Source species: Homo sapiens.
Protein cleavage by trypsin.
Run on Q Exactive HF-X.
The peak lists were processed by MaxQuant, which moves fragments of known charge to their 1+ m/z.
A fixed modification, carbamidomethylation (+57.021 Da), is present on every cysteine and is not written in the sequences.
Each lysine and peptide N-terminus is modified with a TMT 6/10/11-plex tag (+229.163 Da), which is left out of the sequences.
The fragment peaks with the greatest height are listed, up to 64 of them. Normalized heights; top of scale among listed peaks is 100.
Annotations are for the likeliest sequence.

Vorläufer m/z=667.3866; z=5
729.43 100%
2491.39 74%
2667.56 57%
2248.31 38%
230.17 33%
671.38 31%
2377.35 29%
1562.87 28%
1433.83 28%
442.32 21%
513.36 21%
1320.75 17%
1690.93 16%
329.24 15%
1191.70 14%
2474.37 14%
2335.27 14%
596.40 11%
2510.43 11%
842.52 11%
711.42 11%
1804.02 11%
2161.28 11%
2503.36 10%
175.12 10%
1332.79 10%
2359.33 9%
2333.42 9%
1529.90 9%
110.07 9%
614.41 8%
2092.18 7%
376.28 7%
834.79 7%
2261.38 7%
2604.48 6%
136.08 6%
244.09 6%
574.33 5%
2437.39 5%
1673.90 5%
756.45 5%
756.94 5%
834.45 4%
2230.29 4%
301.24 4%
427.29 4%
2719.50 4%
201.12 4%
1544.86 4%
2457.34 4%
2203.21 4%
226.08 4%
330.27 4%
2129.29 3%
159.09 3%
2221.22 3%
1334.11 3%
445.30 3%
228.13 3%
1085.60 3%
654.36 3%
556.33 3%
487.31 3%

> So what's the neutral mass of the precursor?
3331.897 Da; that is (m/z − 1.00728) times 5.

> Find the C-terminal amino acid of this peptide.
Arginine [R].

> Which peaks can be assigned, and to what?
imm(Y) = 136.08, y1 = 175.12, int(NE-H2O) = 226.08, int(IN) = 228.13, intact tag = 230.17, int(NE) = 244.09, a1 = 301.24, b1 = 329.24, int(SK-H2O) = 427.29, b2 = 442.32, int(SK) = 445.30, int(EK) = 487.31, b3 = 513.36, y5 = 574.33, b4-H2O = 596.40, b4 = 614.41, y6-NH3 = 654.36, y6 = 671.38, b5-H2O = 711.42, b5 = 729.43, b10-H2O 2+ = 756.45, b10-NH3 2+ = 756.94, y7 = 834.45, b6 = 842.52, b8 = 1085.60, y8 = 1191.70, y9 = 1320.75, y10 = 1433.83, b10 = 1529.90, y11-H2O = 1544.86, y11 = 1562.87, y12-NH3 = 1673.90, y12 = 1690.93, y13 = 1804.02, y14 = 2161.28, y15-H2O = 2230.29, y15 = 2248.31, y16-H2O = 2359.33, y16 = 2377.35, y17-NH3 = 2474.37, y17 = 2491.39, y18 = 2604.48, y19 = 2719.50

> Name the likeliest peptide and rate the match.
VIATDINESKLQELEKYPGIQTR (very high)

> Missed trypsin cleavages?
Cleavage was missed after K10 and K16, for a total of 2.

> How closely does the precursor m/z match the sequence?
With a calculated m/z of 667.3865, the error comes to +0.2 ppm.